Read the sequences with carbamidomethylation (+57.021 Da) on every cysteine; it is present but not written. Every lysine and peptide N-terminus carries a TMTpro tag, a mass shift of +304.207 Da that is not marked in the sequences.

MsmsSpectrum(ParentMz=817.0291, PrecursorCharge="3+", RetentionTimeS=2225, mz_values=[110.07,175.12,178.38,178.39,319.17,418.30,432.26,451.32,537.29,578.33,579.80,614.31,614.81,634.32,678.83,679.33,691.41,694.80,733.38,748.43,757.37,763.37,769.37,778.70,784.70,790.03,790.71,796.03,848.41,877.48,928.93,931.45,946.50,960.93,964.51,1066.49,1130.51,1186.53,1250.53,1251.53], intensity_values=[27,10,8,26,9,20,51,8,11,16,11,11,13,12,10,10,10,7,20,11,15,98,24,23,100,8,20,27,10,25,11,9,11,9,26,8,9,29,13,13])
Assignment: ICIGESHGS(+79.97)EM(+15.99)DVSDLGSR
Certainty: very strong
Modifications: phosphorylation on S9 and oxidation on M11; Chemical formula: C89[13C]7H159N26[15N]2O40PS2; Error: +1.3 ppm; Intensity explained: 44%; Bond coverage: 13 of 18; Precursor neutral mass: 2448.065 Da
Assignments: 175.12 (y1), 319.17 (y3), 432.26 (y4), 634.32 (y6), 733.38 (y7), 848.41 (y8), 418.30 (b1), 578.33 (b2), 691.41 (b3), 748.43 (b4), 877.48 (b5), 964.51 (b6), 579.80 (b8++), 931.45 (y9-CH4SO), 1250.53 (y12-H3PO4), 946.50 (b6-H2O), 614.31 (b9-H3PO4++), 678.83 (b10-H3PO4++), 110.07 (immonium H), 614.81 (b9-H3PO4++ M+1), 679.33 (b10-H3PO4++ M+1), 1251.53 (y12-H3PO4 M+1)

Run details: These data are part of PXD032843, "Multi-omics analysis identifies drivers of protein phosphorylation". Sampled organism(s): Mus musculus. Sample details: strain: Collaborative Cross strains (mixed in multiplex); material: kidney; treatment: fasted 6 hours; extract: Fe-NTA phosphopeptide enrichment; multiplexed samples: male and female mice of 58 Collaborative Cross strains plus pooled reference. Cleaved with trypsin. Frag. method: HCD.